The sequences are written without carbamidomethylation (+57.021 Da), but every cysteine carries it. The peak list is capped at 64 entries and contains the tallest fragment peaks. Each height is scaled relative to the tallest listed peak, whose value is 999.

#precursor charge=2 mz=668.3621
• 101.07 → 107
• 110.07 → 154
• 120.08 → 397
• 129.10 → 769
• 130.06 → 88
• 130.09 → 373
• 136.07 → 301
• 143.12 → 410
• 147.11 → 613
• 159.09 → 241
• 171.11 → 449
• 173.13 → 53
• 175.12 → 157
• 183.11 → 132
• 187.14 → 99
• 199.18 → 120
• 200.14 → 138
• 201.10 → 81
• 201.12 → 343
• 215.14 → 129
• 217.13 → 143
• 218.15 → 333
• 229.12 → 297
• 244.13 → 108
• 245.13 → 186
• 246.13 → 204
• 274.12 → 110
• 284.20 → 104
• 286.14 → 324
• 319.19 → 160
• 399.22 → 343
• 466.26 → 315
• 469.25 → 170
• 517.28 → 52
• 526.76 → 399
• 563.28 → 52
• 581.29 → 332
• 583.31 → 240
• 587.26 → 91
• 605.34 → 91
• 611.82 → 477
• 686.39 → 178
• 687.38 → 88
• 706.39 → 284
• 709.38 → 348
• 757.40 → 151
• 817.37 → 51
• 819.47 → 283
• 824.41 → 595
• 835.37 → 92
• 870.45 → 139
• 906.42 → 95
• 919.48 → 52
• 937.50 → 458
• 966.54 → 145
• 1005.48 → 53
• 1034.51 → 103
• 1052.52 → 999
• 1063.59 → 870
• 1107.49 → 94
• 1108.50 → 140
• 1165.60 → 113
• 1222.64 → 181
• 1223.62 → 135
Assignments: 147.11: y1, 218.15: y2, 319.19: y3, 466.26: y4, 581.29: y5, 709.38: y6, 824.41: y7, 937.50: y8, 469.25: y8^2+, 1052.52: y9, 526.76: y9^2+, 1165.60: y10, 583.31: y10^2+, 1222.64: y11, 611.82: y11^2+, 171.11: b2, 284.20: b3, 399.22: b4, 870.45: b8, 129.10: y1-H2O, 130.09: y1-NH3, 200.14: y2-H2O, 201.12: y2-NH3, 563.28: y5-H2O, 919.48: y8-H2O, 1034.51: y9-H2O, 143.12: a2, 229.12: int(ID), 244.13: int(DK), 286.14: int(GID), 120.08: imm. F
Matches: {"LGIDLDKDFTAK": 0.99}
Monoisotopic mass: 1334.7082 Da
Mass error: +1.1 ppm
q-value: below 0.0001

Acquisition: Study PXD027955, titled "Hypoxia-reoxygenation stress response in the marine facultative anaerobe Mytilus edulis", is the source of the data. Species: Mytilus edulis. The sample: material: digestive gland mitochondria; extract: phosphoprotein enrichment; treatment: hypoxia-reoxygenation (10 min anoxia, 15 min reoxygenation). Protein digestion was performed with trypsin. Spectrometer: Q Exactive.